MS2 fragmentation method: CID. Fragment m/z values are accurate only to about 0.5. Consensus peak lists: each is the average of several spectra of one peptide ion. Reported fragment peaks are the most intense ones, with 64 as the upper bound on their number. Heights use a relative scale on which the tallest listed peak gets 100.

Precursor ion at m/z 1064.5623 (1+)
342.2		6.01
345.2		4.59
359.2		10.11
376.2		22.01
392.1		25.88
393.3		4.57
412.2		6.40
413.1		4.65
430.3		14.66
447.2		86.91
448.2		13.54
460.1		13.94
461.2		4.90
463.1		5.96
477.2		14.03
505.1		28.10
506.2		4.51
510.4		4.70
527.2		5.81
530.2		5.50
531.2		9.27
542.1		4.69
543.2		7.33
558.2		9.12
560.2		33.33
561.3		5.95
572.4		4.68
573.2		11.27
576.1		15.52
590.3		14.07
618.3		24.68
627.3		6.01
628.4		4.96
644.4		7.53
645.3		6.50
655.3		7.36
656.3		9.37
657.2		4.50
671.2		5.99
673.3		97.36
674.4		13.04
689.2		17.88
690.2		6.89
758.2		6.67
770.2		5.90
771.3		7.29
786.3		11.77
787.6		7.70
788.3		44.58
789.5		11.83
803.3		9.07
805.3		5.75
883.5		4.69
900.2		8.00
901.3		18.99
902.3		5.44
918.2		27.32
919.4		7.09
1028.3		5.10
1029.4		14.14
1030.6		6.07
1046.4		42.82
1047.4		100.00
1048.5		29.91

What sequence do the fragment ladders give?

The neutral mass is 1063.555 Da for the 1+ precursor at m/z 1064.5623.

Starting from water plus a proton (19.018), the y series reads from the C-terminus:
y 376.2: +357.2 = a gap, left open
y 447.2: +71.0 = A
y 560.2: +113.0 = L/I
y 673.3: +113.1 = L/I
y 788.3: +115.0 = D
y 901.3: +113.0 = L/I
From the last y ion to the intact peptide (MH+): 163.3 = Y

b series, reading in from the N-terminus, initial value a proton (1.007):
b 392.1: +391.1 = a gap, left open
b 505.1: +113.0 = L/I
b 618.3: +113.2 = L/I
b 689.2: +70.9 = A
b 803.3: +114.1 = N
b 918.2: +114.9 = D
The last b ion falls 128.4 short of MH+ minus water, which corresponds to K/Q

matched_peptide = YLDLIANDK; calculated_mass = 1063.555 Da. These steps cannot tell L from I or K from Q.

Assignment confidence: very strong, 99%
Annotated peaks: 376.2 (y3+) | 392.1 (b3+) | 393.3 (b3+ M+1) | 447.2 (y4+) | 448.2 (y4+ M+1) | 477.2 (a4+) | 505.1 (b4+) | 506.2 (b4+ M+1) | 560.2 (y5+) | 561.3 (y5+ M+1) | 590.3 (a5+) | 618.3 (b5+) | 656.3 (y6-NH3+) | 657.2 (y6-NH3+ M+1) | 673.3 (y6+) | 674.4 (y6+ M+1) | 689.2 (b6+) | 690.2 (b6+ M+1) | 788.3 (y7+) | 803.3 (b7+) | 900.2 (b8-H2O+) | 901.3 (y8+) | 902.3 (y8+ M+1) | 918.2 (b8+) | 1046.4 (precursor-H2O+) | 1047.4 (precursor-NH3+)